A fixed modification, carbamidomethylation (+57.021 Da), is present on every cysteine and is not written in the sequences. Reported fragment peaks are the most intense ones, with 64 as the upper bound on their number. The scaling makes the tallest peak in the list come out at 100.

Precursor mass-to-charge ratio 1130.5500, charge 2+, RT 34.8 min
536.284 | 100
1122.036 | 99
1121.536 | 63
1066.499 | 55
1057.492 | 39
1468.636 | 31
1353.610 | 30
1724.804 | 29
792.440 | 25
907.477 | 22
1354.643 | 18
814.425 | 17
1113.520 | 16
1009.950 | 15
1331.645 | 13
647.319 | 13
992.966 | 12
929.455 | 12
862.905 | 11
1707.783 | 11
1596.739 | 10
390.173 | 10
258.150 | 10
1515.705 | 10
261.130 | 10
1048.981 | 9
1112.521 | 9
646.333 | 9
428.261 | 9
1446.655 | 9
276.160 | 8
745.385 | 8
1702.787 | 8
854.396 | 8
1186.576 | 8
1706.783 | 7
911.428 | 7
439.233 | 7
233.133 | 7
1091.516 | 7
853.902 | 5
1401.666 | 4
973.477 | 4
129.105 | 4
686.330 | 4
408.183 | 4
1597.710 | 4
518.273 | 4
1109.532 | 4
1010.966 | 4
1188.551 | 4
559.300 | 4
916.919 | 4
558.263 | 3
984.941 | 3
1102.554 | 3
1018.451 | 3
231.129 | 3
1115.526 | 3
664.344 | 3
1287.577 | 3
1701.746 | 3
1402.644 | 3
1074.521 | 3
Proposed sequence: KLGEMWNNTAADDKQPGEKK (prob. 0.90)
Mods: none | Precursor mass error: -4.4 ppm | Matched intensity: 36% | Cleavages seen: 9 of 19 | Protein: High mobility group protein B1-like 1 (HMGB1P1, B2RPK0) | Location: 128-147 | Observed mass: 2259.085 Da | Residues the ladder does not order: G3-E4, N7-T9, A10-D13, K14-Q15, P16-K19
Peak identities:
precursor-NH3++	1122.04
precursor-H2O++	1121.54
y19++	1066.50
b19++	1057.49
y18++	1009.95
b19-NH3++	1048.98
b13	1446.66
b6	745.39
b15	1702.79
b5	559.30
y16++	916.92
b18-NH3++	984.94
b9	1074.52

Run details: Species sampled: Homo sapiens. Enzyme: trypsin. Dissociation method: HCD.